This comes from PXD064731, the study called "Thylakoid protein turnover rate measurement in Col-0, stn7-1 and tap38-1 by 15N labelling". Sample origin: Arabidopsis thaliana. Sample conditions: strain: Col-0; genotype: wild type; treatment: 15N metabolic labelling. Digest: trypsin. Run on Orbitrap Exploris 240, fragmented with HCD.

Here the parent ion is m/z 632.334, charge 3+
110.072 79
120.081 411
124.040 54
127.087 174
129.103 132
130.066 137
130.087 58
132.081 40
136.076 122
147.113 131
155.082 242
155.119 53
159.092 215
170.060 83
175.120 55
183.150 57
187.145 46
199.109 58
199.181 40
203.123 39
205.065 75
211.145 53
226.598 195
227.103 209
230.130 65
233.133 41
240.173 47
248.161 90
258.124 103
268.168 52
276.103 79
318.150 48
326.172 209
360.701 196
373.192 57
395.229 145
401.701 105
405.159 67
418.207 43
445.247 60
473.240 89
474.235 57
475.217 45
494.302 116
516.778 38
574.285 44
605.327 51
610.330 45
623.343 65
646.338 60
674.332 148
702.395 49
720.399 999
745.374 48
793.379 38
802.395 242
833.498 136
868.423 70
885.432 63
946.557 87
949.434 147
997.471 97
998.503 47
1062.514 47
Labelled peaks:
* 147.113 = y1 +K
* 248.161 = y2 +T
* 395.229 = y3 +F
* 494.302 = y4 +V
* 623.343 = y5 +E
* 720.399 = y6 +P
* 360.701 = y6++
* 946.557 = y8 +LL
* 258.124 = b2 +WA
* 405.159 = b3 +M(ox)
* 674.332 = b6 +LGV
* 745.374 = b7 +A
* 802.395 = b8 +G
* 949.434 = b9 +M(ox)
* 1062.514 = b10 +L
* 129.103 = y1-H2O
* 130.087 = y1-NH3
* 605.327 = y5-H2O
* 885.432 = b9-CH4SO
* 230.130 = a2
* 646.338 = a6
* 183.150 = internal-LP-CO
* 199.109 = internal-PE-CO
* 205.065 = internal-GM(ox)
* 211.145 = internal-LP
* 227.103 = internal-PE
* 276.103 = internal-AGM(ox)
* 318.150 = internal-M(ox)LG
* 326.172 = internal-PEV
* 473.240 = internal-PEVF
* 574.285 = internal-PEVFT
* 120.081 = imm F
* 159.092 = imm W
Call: WAM(ox)LGVAGM(ox)LLPEVFTK - confident
Molecular formula: C88H139N19O23S2
Bond coverage: 13 of 16
Protein: Chlorophyll a-b binding protein 4, chloroplastic (LHCA4, P27521)
Position in protein: 102-118
Taxon: Arabidopsis thaliana
Neutral mass: 1893.980 Da
Order not fixed by the main ion series: W1-A2, L4-V6